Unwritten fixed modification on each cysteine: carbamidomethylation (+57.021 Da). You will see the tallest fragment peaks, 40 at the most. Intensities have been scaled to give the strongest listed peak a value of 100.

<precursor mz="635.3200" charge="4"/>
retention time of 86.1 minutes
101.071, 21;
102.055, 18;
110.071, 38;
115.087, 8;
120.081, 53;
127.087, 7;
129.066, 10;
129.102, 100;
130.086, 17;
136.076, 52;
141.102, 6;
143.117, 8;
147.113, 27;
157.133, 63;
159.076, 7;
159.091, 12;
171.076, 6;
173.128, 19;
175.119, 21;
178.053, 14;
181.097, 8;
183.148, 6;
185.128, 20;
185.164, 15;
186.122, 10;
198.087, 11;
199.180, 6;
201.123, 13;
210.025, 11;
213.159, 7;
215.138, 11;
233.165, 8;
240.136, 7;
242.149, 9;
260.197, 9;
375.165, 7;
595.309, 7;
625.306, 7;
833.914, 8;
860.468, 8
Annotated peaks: 101.071 (imm Q), 102.055 (imm E), 110.071 (imm H), 129.102 (y1-H2O), 130.086 (y1-NH3), 136.076 (imm Y), 147.113 (y1), 157.133 (a2), 185.128 (b2), 242.149 (b3), 260.197 (y2), 595.309 (y5), 833.914 (y14++), 860.468 (y7)
Leading candidate: AIGSASEGAQSSLQEVYHKSM(ox)TLK, 0.90
PTMs: oxidation on M21; Elemental formula: C107H176N30O39S; Precursor mass error: +3.0 ppm; Source protein: Proteasome subunit alpha type-5 (PSMA5, P28066); Protein's organism: Homo sapiens; Residues the ladder does not order: A1-I2, S4-Q10, S11-Y17, H18-K19, S20-T22

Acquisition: The sample material stems from Homo sapiens. Sample conditions: material: peripheral blood mononuclear cells; treatment: inflammatory stimulation; extract: cytoplasmic protein fraction; method: Q Exactive, shotgun LC-MS/MS. The protease used was trypsin. The peptide ions were fragmented by HCD.